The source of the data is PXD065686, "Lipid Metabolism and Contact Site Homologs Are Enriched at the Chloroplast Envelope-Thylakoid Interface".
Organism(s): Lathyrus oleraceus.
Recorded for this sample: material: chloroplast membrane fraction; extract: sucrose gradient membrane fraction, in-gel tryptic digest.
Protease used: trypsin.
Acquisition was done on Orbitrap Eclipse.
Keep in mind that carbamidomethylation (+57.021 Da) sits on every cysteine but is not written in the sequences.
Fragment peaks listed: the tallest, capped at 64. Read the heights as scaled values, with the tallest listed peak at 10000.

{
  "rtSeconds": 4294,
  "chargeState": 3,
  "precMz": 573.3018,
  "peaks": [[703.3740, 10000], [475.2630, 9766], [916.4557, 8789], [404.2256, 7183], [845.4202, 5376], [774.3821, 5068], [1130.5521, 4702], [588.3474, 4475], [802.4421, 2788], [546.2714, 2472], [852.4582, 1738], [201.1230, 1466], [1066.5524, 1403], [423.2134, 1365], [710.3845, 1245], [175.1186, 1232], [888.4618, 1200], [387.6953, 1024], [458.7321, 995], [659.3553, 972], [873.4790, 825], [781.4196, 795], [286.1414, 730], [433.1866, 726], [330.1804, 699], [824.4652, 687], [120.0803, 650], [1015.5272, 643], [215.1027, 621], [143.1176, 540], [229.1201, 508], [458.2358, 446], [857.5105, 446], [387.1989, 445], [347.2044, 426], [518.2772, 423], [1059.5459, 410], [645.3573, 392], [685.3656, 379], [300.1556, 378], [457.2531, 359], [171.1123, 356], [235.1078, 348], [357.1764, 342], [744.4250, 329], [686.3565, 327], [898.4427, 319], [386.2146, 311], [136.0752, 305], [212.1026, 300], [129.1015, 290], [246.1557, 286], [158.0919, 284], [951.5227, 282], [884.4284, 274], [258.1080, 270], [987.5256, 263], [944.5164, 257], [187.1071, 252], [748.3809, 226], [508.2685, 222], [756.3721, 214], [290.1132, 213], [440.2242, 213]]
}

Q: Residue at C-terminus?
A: That is arginine (R).

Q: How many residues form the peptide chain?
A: Its length is 16 residues.

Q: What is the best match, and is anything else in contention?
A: REM[Oxidation]ILDAAVDIAGTAR
Confidence in the match: confident

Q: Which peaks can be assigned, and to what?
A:
703.3740,y(7)
475.2630,y(5)
916.4557,b(8)
404.2256,y(4)
845.4202,b(7)
774.3821,b(6)
1130.5521,b(10)
588.3474,y(6)
802.4421,y(8)
546.2714,b(4)
852.4582,b(8)-CH4SO
201.1230,int. LD-CO
1066.5524,b(10)-CH4SO
423.2134,b(7)++
710.3845,b(6)-CH4SO
175.1186,y(1)
888.4618,a(8)
387.6953,b(6)++
458.7321,b(8)++
659.3553,b(5)
873.4790,y(9)
781.4196,b(7)-CH4SO
286.1414,int. AVD
433.1866,b(3)
330.1804,b(5)++
1015.5272,b(9)
215.1027,int. VD
143.1176,int. AV-CO
229.1201,int. LD
458.2358,y(5)-NH3
387.1989,y(4)-NH3
347.2044,y(3)
518.2772,a(4)
1059.5459,y(11)
685.3656,y(7)-H2O
300.1556,int. LDA
457.2531,y(5)-H2O
171.1123,int. AV
357.1764,int. DAAV
686.3565,b(13)++
898.4427,b(8)-H2O
386.2146,y(4)-H2O
246.1557,y(2)
158.0919,y(1)-NH3
951.5227,b(9)-CH4SO
258.1080,int. DAA
987.5256,a(9)
944.5164,y(10)
187.1071,int. VD-CO
508.2685,b(9)++
756.3721,b(6)-H2O

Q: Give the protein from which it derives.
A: Water stress and hypersensitive response domain-containing protein (KIW84_074402, A0A9D5A0G8, Pisum sativum), residues 186 to 201.

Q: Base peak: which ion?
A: m/z 703.3740, ion y(7), the last 7 residues (DIAGTAR), charge 1+.

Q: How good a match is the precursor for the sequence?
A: By calculation the m/z is 573.3016, which means an error of +0.4 ppm.

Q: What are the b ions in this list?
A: b3, b4, b5, b6, b7, b8, b9, b10 and b13.